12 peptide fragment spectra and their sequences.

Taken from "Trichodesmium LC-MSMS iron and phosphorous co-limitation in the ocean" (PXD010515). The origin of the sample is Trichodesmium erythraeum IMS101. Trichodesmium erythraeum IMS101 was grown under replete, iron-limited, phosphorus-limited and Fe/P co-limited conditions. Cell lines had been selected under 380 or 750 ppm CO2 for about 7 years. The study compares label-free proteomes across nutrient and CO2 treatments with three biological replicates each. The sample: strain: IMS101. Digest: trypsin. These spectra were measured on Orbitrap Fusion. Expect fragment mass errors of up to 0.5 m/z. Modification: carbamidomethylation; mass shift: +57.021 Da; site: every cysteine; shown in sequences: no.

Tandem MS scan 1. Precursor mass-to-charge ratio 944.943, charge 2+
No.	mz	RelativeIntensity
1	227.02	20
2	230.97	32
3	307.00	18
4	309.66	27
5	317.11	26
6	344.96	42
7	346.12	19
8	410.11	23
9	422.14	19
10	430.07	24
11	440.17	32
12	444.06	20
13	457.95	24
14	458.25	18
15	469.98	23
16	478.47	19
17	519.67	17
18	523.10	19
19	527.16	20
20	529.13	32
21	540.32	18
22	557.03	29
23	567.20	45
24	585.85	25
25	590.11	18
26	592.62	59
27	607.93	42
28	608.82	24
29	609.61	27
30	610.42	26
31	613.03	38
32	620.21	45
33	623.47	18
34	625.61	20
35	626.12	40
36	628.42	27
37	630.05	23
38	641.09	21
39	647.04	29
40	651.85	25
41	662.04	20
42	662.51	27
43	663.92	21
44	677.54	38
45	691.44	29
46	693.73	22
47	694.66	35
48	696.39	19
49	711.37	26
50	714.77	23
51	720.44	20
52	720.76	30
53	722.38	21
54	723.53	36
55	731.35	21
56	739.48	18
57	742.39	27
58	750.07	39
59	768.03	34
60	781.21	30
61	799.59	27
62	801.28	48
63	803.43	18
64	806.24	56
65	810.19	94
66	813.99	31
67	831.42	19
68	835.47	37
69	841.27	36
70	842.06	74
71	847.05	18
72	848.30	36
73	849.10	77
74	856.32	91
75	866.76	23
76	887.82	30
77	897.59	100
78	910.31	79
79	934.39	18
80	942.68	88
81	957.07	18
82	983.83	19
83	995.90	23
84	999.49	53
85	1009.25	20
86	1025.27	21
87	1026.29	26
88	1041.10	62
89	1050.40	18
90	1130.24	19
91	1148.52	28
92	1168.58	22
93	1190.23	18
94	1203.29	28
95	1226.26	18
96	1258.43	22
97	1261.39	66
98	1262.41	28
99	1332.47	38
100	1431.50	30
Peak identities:
620.21 → y6
848.30 → y8
1261.39 → y12
1332.47 → y13
1431.50 → y14
230.97 → b2
344.96 → b3
458.25 → b4
557.03 → b5
444.06 → y4-18
440.17 → b4-18
317.11 → a3
430.07 → a4
1262.41 → y12 iso1
ID: TENLVAPDNSDISADAEK (90%)
Modifications: none
Calculated monoisotopic mass: 1887.8698 Da
Backbone bonds with an ion: 7 of 17
Source protein: Filamentous haemagglutinin family outer membrane protein (Tery_3487, Q10YU7)

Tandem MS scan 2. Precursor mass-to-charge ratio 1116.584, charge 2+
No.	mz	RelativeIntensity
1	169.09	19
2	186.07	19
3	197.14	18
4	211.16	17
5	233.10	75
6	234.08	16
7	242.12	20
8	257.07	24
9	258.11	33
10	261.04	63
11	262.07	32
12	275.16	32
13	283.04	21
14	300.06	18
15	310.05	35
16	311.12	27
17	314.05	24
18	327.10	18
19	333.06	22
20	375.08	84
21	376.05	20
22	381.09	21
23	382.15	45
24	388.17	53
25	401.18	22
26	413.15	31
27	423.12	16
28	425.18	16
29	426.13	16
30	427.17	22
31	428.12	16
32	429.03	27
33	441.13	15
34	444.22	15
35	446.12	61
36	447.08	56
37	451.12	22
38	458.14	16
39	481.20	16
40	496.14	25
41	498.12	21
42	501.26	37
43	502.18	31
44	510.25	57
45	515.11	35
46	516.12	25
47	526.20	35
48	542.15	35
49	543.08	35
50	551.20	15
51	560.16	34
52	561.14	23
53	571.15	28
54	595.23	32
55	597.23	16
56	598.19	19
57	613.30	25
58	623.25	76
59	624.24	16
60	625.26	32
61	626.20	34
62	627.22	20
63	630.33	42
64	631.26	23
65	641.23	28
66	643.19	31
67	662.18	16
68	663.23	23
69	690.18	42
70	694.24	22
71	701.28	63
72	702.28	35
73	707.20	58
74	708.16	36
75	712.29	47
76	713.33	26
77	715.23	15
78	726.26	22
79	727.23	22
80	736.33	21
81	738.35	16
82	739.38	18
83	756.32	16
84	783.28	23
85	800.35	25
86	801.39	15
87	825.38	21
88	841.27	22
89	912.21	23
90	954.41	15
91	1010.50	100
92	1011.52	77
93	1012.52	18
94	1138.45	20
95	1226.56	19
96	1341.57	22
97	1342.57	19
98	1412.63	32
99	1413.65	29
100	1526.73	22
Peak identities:
275.16 → y2
388.17 → y3
501.26 → y4
630.33 → y5
701.28 → y6
800.35 → y7
1010.50 → y9
1226.56 → y11
1341.57 → y12
1412.63 → y13
261.04 → b2
375.08 → b3
446.12 → b4
560.16 → b5
707.20 → b6
257.07 → y2-18
613.30 → y5-17
429.03 → b4-17
542.15 → b5-18
543.08 → b5-17
690.18 → b6-17
233.10 → a2
376.05 → b3 iso1
631.26 → y5 iso1
702.28 → y6 iso1
801.39 → y7 iso1
1011.52 → y9 iso1
1342.57 → y12 iso1
1413.65 → y13 iso1
ID: M[Oxidation]INANFLADTDPLVAEIIQK (99%)
Modifications: oxidation on M1
Calculated monoisotopic mass: 2231.1508 Da
Backbone bonds with an ion: 15 of 19
Source protein: Serine hydroxymethyltransferase (glyA, Q111H1)

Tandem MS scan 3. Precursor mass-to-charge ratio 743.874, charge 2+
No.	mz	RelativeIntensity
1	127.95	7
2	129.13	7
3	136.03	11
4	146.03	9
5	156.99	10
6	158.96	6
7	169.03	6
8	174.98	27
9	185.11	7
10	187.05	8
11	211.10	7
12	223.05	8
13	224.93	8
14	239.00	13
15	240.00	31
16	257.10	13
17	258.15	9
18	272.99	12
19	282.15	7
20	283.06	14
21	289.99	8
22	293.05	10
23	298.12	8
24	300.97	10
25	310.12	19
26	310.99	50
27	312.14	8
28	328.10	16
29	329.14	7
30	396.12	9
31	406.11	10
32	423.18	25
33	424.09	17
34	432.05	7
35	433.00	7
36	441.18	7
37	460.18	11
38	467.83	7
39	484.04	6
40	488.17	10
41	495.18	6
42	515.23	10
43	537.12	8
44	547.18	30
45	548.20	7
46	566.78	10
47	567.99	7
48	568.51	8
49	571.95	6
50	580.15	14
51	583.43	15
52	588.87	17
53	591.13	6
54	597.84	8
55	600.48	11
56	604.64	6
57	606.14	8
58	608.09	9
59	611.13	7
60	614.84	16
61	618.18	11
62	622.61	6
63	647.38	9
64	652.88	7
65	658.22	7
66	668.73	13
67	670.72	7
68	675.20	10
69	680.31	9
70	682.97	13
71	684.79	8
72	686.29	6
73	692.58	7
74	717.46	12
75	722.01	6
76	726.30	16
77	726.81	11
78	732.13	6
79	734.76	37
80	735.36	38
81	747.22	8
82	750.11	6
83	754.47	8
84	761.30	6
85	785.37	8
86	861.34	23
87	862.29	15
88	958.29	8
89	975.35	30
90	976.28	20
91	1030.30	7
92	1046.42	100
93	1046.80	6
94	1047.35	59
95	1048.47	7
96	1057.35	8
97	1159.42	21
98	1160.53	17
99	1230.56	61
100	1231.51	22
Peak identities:
174.98 → y1
289.99 → y2
460.18 → y4
547.18 → y5
675.20 → y6
861.34 → y7
975.35 → y8
488.17 → y8^2
1046.42 → y9
1159.42 → y10
1230.56 → y11
257.10 → b2
328.10 → b3
441.18 → b4
156.99 → y1-18
272.99 → y2-17
658.22 → y6-17
958.29 → y8-17
239.00 → b2-18
240.00 → b2-17
310.12 → b3-18
310.99 → b3-17
423.18 → b4-18
495.18 → b5-17
734.76 → precursor-18^2
158.96 → W immonium
548.20 → y5 iso1
862.29 → y7 iso1
976.28 → y8 iso1
1160.53 → y10 iso1
1231.51 → y11 iso1
ID: QQAIANWQSGIDR (99%)
Modifications: none
Calculated monoisotopic mass: 1485.7324 Da
Backbone bonds with an ion: 10 of 12
Source protein: Uncharacterized protein (Tery_3829, Q10Y02)

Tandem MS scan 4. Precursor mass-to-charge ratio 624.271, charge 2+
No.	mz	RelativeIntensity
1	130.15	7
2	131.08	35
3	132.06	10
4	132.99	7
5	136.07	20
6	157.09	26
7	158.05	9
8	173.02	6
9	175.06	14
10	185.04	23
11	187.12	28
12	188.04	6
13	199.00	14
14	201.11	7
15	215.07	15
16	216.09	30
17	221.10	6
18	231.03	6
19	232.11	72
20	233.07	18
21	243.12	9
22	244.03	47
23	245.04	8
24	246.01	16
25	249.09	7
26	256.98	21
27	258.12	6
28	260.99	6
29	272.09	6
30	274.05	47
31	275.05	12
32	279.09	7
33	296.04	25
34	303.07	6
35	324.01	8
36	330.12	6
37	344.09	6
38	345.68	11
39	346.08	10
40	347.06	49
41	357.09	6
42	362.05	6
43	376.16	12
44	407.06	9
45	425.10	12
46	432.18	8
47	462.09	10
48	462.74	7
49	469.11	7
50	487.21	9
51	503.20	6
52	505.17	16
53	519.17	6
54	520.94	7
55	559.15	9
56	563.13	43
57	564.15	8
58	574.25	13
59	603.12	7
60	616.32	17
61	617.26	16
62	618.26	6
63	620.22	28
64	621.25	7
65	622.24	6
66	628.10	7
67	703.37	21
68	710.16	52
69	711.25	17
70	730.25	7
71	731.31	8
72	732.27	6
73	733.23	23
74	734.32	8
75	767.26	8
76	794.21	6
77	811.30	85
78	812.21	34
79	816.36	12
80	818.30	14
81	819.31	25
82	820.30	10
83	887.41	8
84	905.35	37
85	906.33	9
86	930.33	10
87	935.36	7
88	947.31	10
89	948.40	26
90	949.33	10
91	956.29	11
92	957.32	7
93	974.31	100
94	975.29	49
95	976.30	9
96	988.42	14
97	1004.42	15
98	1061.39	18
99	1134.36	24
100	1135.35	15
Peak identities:
175.06 → y1
232.11 → y2
347.06 → y3
462.09 → y4
563.13 → y5
710.16 → y6
811.30 → y7
974.31 → y8
1134.36 → y9
274.05 → b2
157.09 → y1-18
215.07 → y2-17
330.12 → y3-17
794.21 → y7-17
956.29 → y8-18
246.01 → a2
136.07 → Y immonium
564.15 → y5 iso1
711.25 → y6 iso1
812.21 → y7 iso1
975.29 → y8 iso1
1135.35 → y9 iso1
ID: ICYTFTDDGR (99%)
Modifications: only the fixed ones
Calculated monoisotopic mass: 1246.5288 Da
Backbone bonds with an ion: 9 of 9
Source protein: Large ribosomal subunit protein uL24 (rplX, Q110B8)

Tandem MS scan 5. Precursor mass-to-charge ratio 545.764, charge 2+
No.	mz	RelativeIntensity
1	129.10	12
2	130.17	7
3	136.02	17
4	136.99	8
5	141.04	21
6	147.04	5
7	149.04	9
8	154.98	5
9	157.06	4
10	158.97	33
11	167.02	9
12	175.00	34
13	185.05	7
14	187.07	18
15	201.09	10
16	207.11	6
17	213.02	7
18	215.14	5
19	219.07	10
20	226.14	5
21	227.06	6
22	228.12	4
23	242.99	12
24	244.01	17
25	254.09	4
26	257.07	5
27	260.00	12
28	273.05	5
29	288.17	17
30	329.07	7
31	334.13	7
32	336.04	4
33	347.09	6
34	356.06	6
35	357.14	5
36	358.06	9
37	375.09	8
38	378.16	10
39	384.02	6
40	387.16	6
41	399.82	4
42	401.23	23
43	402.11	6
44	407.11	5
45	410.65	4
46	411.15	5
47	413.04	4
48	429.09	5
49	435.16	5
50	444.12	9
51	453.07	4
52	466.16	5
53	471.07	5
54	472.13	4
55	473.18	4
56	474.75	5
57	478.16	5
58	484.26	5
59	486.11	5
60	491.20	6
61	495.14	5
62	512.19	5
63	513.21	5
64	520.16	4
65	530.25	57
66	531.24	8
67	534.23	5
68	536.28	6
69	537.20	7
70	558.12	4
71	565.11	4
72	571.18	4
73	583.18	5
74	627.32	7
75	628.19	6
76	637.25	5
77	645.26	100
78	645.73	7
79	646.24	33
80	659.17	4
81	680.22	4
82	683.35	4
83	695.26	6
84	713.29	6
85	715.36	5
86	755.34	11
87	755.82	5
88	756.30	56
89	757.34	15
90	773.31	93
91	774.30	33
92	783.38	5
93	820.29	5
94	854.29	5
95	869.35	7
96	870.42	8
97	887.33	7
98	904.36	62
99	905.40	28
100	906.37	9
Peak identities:
175.00 → y1
288.17 → y2
401.23 → y3
530.25 → y4
645.26 → y5
773.31 → y6
904.36 → y7
187.07 → b2
157.06 → y1-18
513.21 → y4-17
627.32 → y5-18
755.34 → y6-18
756.30 → y6-17
378.16 → y6-18^2
887.33 → y7-17
429.09 → b4-17
158.97 → a2
402.11 → y3 iso1
531.24 → y4 iso1
757.34 → y6-17 iso1
774.30 → y6 iso1
905.40 → y7 iso1
ID: GEMQDELLR (99%)
Modifications: none
Calculated monoisotopic mass: 1089.5125 Da
Backbone bonds with an ion: 7 of 8
Source protein: Glycine betaine/L-proline ABC transporter, ATPase subunit (Tery_4109, Q10XA7)

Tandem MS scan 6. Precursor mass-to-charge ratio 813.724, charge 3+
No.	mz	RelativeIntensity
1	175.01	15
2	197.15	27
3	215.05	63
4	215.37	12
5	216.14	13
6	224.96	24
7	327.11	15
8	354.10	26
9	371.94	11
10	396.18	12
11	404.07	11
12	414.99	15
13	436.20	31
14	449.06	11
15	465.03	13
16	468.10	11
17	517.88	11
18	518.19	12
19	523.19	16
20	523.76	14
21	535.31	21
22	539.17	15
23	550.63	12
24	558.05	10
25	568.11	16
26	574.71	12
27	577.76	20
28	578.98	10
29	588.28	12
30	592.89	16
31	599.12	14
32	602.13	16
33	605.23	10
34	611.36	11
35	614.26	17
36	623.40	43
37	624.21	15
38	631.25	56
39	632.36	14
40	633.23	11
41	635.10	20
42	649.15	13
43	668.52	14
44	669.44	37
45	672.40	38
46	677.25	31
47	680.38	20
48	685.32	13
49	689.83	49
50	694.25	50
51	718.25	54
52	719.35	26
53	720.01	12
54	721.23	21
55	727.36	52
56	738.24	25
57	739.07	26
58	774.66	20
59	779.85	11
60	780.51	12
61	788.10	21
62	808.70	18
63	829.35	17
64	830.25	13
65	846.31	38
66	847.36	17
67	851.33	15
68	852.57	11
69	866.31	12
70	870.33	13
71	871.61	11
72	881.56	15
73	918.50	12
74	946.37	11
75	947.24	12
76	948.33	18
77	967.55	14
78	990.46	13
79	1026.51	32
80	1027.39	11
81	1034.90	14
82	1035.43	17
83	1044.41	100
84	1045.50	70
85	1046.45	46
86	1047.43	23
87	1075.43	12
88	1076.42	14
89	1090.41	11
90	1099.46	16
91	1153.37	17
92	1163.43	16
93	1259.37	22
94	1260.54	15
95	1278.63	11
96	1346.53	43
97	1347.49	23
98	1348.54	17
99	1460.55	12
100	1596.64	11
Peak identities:
175.01 → y1
631.25 → y5
718.25 → y6
846.31 → y7
1044.41 → y9
1346.53 → y12
1596.64 → y14
1034.90 → y19^2
1099.46 → y20^2
404.07 → y3-17
829.35 → y7-17
354.10 → b3-18
1076.42 → b10-17
215.05 → a2
1075.43 → b20^2 or b10-18
632.36 → y5 iso1
719.35 → y6 iso1
847.36 → y7 iso1
1045.50 → y9 iso1
1347.49 → y12 iso1
ID: EIEASQGQHISSQPTQSPIMDR (99%)
Modifications: none
Calculated monoisotopic mass: 2438.1496 Da
Backbone bonds with an ion: 9 of 21
Source protein: Phytanoyl-CoA dioxygenase (Tery_3102, Q10ZT9)

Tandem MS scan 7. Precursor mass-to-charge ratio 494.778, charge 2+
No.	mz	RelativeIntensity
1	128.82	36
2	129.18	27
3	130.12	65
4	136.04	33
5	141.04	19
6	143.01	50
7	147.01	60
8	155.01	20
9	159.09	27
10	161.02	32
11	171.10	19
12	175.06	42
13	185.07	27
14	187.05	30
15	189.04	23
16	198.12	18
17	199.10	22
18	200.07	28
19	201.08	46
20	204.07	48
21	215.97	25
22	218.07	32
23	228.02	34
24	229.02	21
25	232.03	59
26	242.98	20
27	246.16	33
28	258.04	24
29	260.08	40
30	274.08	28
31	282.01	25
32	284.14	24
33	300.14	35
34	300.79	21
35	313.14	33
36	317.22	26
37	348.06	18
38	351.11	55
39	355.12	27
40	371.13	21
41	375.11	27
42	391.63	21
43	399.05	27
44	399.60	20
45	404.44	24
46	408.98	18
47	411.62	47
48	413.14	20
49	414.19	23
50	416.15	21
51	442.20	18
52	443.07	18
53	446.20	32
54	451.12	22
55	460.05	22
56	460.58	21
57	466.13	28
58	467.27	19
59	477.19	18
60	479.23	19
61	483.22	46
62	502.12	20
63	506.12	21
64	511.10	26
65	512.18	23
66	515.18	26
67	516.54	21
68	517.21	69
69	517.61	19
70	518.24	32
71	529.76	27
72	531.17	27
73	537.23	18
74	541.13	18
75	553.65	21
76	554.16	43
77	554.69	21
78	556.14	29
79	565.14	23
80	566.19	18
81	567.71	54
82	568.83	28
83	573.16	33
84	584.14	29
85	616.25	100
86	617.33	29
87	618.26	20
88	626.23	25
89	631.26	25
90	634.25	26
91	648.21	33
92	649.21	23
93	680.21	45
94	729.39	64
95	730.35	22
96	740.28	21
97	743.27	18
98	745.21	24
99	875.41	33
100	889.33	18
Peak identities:
147.01 → y1
218.07 → y2
317.22 → y3
446.20 → y4
517.21 → y5
616.25 → y6
729.39 → y7
889.33 → y8
260.08 → b2
200.07 → y2-18
355.12 → b3-18
232.03 → a2
617.33 → y6 iso1
730.35 → y7 iso1
ID: VCIVAEVAK (99%)
Modifications: only the fixed ones
Calculated monoisotopic mass: 987.5423 Da
Backbone bonds with an ion: 8 of 8
Source protein: Short-chain dehydrogenase/reductase SDR (Tery_2630, Q111J9)

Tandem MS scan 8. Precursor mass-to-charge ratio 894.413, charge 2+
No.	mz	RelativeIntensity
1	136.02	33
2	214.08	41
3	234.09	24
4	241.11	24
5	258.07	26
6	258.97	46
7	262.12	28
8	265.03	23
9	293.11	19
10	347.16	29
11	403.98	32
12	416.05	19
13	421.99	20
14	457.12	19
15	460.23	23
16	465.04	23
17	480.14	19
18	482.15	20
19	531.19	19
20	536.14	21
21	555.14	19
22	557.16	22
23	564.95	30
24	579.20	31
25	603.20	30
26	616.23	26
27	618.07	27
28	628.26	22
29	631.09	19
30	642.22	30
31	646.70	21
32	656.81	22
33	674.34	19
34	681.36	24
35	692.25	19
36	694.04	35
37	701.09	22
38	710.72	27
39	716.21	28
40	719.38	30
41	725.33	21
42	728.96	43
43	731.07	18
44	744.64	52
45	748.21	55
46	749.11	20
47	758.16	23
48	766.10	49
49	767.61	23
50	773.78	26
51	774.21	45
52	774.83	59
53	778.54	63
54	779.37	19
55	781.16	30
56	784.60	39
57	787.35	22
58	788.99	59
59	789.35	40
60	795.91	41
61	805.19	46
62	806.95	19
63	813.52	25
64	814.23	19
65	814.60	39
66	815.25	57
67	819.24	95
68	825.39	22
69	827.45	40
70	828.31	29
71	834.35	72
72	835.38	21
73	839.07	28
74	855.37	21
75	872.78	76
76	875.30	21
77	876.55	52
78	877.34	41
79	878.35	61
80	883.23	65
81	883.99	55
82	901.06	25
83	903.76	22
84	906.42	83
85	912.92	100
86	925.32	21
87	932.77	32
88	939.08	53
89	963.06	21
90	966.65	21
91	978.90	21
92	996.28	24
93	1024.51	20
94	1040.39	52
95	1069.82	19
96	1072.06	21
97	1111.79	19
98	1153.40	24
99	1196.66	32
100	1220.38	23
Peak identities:
347.16 → y3
460.23 → y4
531.19 → y5
877.34 → y8
1040.39 → y9
1153.40 → y10
642.22 → y11^2
214.08 → b2
258.07 → y2-18
748.21 → y7 or b6
136.02 → Y immonium
ID: VNYEELYEGCALAEK (90%)
Modifications: only the fixed ones
Calculated monoisotopic mass: 1786.8084 Da
Backbone bonds with an ion: 8 of 14
Source protein: Methyltransferase FkbM family (Tery_2946, Q110G4)

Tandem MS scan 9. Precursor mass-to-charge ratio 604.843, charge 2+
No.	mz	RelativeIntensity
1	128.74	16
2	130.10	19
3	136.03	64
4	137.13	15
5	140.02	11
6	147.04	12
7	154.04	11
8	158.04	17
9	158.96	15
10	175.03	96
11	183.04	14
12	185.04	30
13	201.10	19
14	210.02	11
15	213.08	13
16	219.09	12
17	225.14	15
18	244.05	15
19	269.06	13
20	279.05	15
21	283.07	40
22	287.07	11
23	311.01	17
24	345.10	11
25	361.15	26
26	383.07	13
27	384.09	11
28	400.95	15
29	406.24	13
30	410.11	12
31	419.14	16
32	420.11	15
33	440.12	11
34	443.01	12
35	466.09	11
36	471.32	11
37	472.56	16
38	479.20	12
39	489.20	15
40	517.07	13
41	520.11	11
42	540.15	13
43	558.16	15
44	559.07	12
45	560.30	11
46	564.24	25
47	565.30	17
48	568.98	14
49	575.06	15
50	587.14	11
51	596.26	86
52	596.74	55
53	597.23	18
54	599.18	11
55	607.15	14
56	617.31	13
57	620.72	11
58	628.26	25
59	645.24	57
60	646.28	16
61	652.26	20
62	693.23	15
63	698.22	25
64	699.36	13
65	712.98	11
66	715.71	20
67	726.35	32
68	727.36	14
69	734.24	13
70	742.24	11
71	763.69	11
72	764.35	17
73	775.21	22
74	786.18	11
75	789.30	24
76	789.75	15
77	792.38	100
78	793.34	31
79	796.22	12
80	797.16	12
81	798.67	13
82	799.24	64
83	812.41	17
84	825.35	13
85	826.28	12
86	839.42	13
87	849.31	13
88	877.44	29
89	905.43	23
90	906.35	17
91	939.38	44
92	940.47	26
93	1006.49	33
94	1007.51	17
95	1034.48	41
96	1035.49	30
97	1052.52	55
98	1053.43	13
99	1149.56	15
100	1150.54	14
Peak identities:
175.03 → y1
564.24 → y4
283.07 → y4^2
693.23 → y5
792.38 → y6
939.38 → y7
1052.52 → y8
645.24 → b5
905.43 → b7
1034.48 → b8
158.04 → y1-17
287.07 → y2-17
628.26 → b5-17
596.74 → precursor-17^2
646.28 → b5 iso1
793.34 → y6 iso1
906.35 → b7 iso1
940.47 → y7 iso1
1035.49 → b8 iso1
1053.43 → y8 iso1
ID: RLFVEFLER (99%)
Modifications: none
Calculated monoisotopic mass: 1207.6713 Da
Backbone bonds with an ion: 7 of 8
Source protein: Magnesium-protoporphyrin IX monomethyl ester [oxidative] cyclase (acsF, Q118B4)

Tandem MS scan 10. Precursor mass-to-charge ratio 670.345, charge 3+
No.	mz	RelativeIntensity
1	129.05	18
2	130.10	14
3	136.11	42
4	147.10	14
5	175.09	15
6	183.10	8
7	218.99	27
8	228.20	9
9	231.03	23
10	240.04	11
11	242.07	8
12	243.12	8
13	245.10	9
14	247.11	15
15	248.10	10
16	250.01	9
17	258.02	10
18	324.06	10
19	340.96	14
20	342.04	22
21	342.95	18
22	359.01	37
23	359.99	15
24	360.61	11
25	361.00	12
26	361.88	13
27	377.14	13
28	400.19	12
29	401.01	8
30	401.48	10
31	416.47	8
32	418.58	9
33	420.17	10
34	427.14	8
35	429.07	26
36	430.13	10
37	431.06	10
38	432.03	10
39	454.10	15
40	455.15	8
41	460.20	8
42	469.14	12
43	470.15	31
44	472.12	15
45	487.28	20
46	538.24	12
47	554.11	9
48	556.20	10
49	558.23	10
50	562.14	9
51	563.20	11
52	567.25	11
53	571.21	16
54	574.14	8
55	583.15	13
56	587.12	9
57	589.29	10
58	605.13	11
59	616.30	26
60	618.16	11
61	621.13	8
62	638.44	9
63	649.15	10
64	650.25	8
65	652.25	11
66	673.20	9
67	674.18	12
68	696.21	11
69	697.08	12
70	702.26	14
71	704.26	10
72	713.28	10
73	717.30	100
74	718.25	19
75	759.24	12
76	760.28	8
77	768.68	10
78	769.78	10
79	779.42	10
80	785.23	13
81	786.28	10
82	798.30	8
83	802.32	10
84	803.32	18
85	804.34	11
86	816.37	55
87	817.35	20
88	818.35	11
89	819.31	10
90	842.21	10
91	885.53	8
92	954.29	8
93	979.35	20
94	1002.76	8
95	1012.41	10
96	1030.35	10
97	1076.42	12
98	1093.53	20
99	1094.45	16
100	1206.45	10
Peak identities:
147.10 → y1
487.28 → y4
616.30 → y5
717.30 → y6
816.37 → y7
1093.53 → y9
247.11 → b2
803.32 → b7
1030.35 → b9
129.05 → y1-18
470.15 → y4-17
359.01 → y3 or y6^2
136.11 → Y immonium
718.25 → y6 iso1
804.34 → b7 iso1
817.35 → y7 iso1
1094.45 → y9 iso1
ID: VFSPDEQLNYVTEQLVK (99%)
Modifications: none
Calculated monoisotopic mass: 2008.0153 Da
Backbone bonds with an ion: 9 of 16
Source protein: AMP-dependent synthetase and ligase (Tery_2109, Q113H9)

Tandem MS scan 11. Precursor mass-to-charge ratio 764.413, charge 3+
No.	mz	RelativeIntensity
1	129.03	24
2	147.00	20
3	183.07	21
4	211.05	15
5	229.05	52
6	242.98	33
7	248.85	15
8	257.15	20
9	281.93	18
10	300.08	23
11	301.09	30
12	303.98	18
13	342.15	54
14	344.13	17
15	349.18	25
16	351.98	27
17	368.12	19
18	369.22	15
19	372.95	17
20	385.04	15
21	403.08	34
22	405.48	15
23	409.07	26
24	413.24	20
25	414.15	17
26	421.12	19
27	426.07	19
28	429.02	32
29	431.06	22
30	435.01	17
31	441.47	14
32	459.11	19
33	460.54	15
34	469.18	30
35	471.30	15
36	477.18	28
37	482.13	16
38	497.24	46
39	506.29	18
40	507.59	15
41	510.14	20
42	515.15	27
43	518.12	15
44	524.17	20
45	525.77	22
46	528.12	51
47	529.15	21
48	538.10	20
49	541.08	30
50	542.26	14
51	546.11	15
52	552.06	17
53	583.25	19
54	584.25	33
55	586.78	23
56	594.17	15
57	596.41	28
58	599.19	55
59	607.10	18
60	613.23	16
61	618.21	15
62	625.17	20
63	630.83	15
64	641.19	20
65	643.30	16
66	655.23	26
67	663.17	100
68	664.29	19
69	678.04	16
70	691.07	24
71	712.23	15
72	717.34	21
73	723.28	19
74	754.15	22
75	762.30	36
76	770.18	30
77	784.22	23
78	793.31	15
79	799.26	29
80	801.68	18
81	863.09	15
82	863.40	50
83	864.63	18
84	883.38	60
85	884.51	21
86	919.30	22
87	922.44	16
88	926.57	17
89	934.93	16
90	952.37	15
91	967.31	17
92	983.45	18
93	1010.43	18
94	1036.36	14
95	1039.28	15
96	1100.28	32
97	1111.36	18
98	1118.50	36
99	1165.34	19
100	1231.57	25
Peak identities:
147.00 → y1
663.17 → y6
762.30 → y7
863.40 → y8
1010.43 → y9
1111.36 → y10
229.05 → b2
342.15 → b3
413.24 → b4
528.12 → b5
883.38 → b8
129.03 → y1-18
211.05 → b2-18
510.14 → b5-18
613.23 → a6
641.19 → b6 or b12^2
529.15 → b5 iso1
664.29 → y6 iso1
884.51 → b8 iso1
ID: LDLADILELLATM[Oxidation]TVGQM[Oxidation]LAK (99%)
Modifications: oxidation on M13 and oxidation on M18
Calculated monoisotopic mass: 2290.2164 Da
Backbone bonds with an ion: 11 of 20
Source protein: Tyrosine--tRNA ligase (tyrS, Q119C0)

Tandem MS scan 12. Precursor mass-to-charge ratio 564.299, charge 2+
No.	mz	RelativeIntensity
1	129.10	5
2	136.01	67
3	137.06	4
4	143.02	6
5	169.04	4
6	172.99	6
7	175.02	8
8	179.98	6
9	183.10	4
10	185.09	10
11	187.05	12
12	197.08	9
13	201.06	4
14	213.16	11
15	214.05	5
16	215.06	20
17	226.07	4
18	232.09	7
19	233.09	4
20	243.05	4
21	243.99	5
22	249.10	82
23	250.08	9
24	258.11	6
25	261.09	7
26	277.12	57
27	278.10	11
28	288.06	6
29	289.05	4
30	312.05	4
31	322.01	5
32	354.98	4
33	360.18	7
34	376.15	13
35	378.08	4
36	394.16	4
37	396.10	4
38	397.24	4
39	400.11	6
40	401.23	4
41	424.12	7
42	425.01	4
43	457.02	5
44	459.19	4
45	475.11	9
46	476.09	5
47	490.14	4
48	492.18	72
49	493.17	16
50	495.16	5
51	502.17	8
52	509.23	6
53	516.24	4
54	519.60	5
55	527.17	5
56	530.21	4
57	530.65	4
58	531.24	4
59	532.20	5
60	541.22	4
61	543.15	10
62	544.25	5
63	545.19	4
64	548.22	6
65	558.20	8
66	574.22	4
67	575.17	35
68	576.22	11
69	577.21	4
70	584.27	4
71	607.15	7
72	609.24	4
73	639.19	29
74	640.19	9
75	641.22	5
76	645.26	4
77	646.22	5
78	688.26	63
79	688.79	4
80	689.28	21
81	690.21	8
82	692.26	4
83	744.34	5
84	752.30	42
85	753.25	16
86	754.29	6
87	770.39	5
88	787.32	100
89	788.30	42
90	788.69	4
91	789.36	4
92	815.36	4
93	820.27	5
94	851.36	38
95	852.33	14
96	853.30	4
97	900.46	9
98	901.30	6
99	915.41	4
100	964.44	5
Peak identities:
175.02 → y1
232.09 → y2
492.18 → y4
639.19 → y5
752.30 → y6
851.36 → y7
964.44 → y8
277.12 → b2
376.15 → b3
215.06 → y2-17
378.08 → y3-17
475.11 → y4-17
249.10 → a2
493.17 → y4 iso1
640.19 → y5 iso1
753.25 → y6 iso1
852.33 → y7 iso1
ID: YLVLM[Oxidation]PYGR (99%)
Modifications: oxidation on M5
Calculated monoisotopic mass: 1126.5845 Da
Backbone bonds with an ion: 7 of 8
Source protein: Ribonuclease, Rne/Rng family (Tery_0483, Q118Y5)